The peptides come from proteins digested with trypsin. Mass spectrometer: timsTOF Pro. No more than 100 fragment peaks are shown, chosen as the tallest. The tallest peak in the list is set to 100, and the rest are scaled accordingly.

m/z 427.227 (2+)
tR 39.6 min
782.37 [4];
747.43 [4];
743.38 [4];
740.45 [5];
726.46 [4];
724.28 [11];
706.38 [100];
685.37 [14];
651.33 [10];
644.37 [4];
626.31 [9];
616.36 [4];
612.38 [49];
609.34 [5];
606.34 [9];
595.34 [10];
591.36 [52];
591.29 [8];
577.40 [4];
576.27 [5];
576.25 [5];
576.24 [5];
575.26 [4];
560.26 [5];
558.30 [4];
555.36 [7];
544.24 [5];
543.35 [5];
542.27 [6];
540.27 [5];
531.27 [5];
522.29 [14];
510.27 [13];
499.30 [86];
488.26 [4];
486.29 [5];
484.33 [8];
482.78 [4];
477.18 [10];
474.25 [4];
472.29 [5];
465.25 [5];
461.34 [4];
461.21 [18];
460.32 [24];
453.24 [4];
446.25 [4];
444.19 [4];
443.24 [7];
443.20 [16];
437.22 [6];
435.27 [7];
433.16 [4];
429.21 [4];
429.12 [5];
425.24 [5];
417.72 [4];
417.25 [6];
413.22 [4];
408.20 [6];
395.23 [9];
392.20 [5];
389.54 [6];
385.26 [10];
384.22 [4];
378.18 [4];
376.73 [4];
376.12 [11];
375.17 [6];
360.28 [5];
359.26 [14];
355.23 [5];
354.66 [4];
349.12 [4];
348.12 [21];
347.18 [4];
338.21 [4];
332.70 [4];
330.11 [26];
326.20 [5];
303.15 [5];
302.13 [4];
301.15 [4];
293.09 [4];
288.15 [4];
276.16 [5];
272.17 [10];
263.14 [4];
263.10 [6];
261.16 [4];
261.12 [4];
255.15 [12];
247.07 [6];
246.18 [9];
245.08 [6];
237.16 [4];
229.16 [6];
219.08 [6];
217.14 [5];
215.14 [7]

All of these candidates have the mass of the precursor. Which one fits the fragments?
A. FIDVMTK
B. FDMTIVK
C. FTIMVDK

Answer B: FDMTIVK. Counting the matched b and y ions gives 2 for A, 6 for B and 1 for C.

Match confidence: 0.98
Ion assignments: 246.18 y2 | 359.26 y3 | 460.32 y4 | 591.36 y5 | 706.38 y6 | 263.10 b2 | 477.18 b4-18 | 330.11 int(DMT-18) | 348.12 int(DMT) | 461.21 int(DMTI)